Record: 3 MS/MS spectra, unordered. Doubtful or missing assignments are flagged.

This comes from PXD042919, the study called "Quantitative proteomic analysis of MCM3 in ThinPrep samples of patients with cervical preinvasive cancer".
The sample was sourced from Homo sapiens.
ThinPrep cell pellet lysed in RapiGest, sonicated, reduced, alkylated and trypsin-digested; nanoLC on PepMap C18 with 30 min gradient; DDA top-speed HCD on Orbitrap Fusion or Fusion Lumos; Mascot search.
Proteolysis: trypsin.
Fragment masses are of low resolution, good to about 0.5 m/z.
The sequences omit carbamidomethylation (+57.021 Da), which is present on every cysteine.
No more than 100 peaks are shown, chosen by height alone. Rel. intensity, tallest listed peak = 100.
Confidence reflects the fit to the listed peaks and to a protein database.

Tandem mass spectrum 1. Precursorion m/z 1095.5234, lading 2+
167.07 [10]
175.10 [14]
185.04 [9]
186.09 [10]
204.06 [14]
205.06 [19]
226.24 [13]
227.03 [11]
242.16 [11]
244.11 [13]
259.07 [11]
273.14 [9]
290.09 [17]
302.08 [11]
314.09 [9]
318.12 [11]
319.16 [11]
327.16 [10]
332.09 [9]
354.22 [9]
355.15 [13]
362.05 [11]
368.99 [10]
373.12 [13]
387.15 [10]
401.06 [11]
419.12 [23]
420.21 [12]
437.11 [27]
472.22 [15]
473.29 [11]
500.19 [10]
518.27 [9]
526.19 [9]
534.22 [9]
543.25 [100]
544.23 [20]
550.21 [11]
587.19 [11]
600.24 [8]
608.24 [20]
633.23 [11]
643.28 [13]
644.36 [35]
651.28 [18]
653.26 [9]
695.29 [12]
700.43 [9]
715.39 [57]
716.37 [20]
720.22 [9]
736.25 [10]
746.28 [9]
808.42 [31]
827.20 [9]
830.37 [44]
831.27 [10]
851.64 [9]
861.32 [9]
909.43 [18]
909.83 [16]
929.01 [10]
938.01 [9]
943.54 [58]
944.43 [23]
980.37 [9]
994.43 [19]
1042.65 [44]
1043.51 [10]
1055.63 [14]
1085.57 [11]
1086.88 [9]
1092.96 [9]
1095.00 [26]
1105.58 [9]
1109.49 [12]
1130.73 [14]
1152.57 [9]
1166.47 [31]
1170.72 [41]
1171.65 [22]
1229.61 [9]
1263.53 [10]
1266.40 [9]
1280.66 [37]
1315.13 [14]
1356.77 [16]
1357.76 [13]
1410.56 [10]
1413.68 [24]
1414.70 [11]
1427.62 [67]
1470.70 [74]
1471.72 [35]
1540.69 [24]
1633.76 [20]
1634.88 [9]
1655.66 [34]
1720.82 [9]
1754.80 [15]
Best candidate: SDLGPSYGGWQVLDATPQE[+14.0157]R
How sure: 90%
Competing matches: n/a
Error: -3.0 ppm | Matched intensity: 47% | Backbone bonds with an ion: 15 of 19
Fragment matches: 175.10: y(1) or a(2) | 185.04: b(2)-H2O | 318.12: y(2) | 355.15: b(4)-H2O | 373.12: b(4) | 543.25: y(4) | 544.23: y(4) isotope | 644.36: y(5) | 715.39: y(6) | 716.37: y(6) isotope | 720.22: b(7) | 808.42: y(14)-H2O^2 | 830.37: y(7) | 831.27: y(7) isotope | 909.43: y(16)^2 | 938.01: y(17)^2 | 943.54: y(8) | 944.43: y(8) isotope | 1042.65: y(9) | 1043.51: y(9) isotope | 1152.57: y(10)-H2O | 1170.72: y(10) | 1171.65: y(10) isotope | 1229.61: b(12)-H2O | 1356.77: y(11) | 1357.76: y(11) isotope | 1413.68: y(12) | 1414.70: y(12) isotope | 1470.70: y(13) | 1471.72: y(13) isotope | 1633.76: y(14) | 1634.88: y(14) isotope | 1720.82: y(15)

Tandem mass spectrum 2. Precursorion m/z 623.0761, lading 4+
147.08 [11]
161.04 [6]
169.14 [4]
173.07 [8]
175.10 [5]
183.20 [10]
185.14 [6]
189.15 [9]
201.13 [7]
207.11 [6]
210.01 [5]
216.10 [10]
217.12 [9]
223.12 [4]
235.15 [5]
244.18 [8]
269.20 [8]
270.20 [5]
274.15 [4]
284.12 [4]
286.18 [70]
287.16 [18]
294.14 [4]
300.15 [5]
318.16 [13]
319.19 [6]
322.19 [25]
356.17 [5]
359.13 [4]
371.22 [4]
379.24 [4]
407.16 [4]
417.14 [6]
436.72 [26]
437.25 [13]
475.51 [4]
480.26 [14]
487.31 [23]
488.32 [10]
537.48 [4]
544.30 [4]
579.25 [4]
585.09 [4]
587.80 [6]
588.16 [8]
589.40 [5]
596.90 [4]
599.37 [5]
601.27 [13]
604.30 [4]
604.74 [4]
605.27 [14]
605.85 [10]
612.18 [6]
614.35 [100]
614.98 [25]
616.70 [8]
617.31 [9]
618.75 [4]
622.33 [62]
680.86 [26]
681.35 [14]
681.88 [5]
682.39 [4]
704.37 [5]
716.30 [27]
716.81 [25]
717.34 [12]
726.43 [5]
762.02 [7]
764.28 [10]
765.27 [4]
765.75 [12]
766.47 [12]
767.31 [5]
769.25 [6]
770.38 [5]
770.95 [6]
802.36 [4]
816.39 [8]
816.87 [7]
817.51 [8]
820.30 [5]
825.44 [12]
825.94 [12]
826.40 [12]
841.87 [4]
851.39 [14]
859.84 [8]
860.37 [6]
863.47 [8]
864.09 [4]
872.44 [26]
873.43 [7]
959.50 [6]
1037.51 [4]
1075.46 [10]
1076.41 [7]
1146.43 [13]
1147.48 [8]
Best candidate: TSETK[+14.0157]HDTSLKPISVSYNPATAK
How sure: 35%
Competing matches: TSETKHD[+14.0157]TSLKPISVSYNPATAK (prob. 30%); TSETKHDTSLK[+14.0157]PISVSYNPATAK (prob. 10%); TSE[+14.0157]TKHDTSLKPISVSYNPATAK (prob. 5%)
Positional isomers that this scan does not fully resolve.
Fragment matches for the first candidate: 147.08: y(1) | 161.04: a(2) | 189.15: b(2) | 300.15: b(3)-H2O | 318.16: b(3) | 487.31: y(5) | 488.32: y(5) isotope | 544.30: b(5)-NH3 | 601.27: y(6) | 681.35: b(6)-NH3 | 764.28: y(7) | 765.27: y(7) isotope | 851.39: y(8) | 863.47: b(16)^2 | 1037.51: y(10)

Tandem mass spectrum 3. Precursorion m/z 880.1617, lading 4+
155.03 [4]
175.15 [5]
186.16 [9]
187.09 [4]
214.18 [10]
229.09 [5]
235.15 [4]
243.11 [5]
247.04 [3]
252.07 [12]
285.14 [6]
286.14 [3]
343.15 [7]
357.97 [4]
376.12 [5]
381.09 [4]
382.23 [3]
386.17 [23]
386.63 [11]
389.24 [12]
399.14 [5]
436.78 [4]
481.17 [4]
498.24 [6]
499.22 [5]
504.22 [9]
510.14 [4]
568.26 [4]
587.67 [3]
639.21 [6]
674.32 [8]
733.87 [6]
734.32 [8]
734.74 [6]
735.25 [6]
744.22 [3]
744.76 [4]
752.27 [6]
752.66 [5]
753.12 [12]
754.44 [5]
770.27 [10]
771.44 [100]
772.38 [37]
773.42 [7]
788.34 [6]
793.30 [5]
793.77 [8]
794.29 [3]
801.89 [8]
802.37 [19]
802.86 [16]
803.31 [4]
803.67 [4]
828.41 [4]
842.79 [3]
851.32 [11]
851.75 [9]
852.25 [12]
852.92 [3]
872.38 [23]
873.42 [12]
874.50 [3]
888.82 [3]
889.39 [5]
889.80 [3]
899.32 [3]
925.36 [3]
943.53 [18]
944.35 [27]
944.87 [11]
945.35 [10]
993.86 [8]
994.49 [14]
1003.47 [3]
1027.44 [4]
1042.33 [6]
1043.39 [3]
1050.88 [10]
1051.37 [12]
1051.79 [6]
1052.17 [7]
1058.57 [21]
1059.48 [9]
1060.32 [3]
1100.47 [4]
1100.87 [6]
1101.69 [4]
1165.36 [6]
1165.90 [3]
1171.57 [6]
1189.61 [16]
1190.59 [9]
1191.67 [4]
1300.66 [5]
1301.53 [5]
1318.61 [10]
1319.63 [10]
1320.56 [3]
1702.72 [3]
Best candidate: NHEEEMKEFSN[+0.9840]QVVGQVNVEMDATPGIDLTR
How sure: 50%
Competing matches: NHEEEMKEFSNQ[+0.9840]VVGQVNVEMDATPGIDLTR (prob. 40%); NHEEEMKEFSNQVVGQ[+0.9840]VNVEMDATPGIDLTR (prob. 10%)
Positional isomers that this scan does not fully resolve.
Fragment matches for the first candidate: 175.15: y(1) | 235.15: b(2)-NH3 | 252.07: b(2) | 381.09: b(3) | 389.24: y(3) | 436.78: y(8)^2 | 504.22: y(4) | 510.14: b(4) | 639.21: b(5) | 674.32: y(6) | 734.32: b(19)^3 | 752.27: b(6)-H2O | 753.12: b(12)^2 or b(6)-NH3 | 754.44: y(7)-NH3 | 770.27: b(6) | 771.44: y(7) | 772.38: y(7) isotope | 802.37: b(13)^2 | 852.25: b(14)^2 | 872.38: y(8) | 873.42: y(8) isotope | 943.53: y(9) | 944.35: b(16)^2 | 993.86: b(17)^2 | 1027.44: b(8) | 1051.37: b(18)^2 | 1058.57: y(10) | 1059.48: y(10) isotope | 1100.47: b(19)^2 | 1171.57: y(11)-H2O | 1189.61: y(11) | 1190.59: y(11) isotope | 1300.66: y(12)-H2O | 1301.53: y(12)-H2O isotope | 1318.61: y(12) | 1319.63: y(12) isotope | 1702.72: b(14)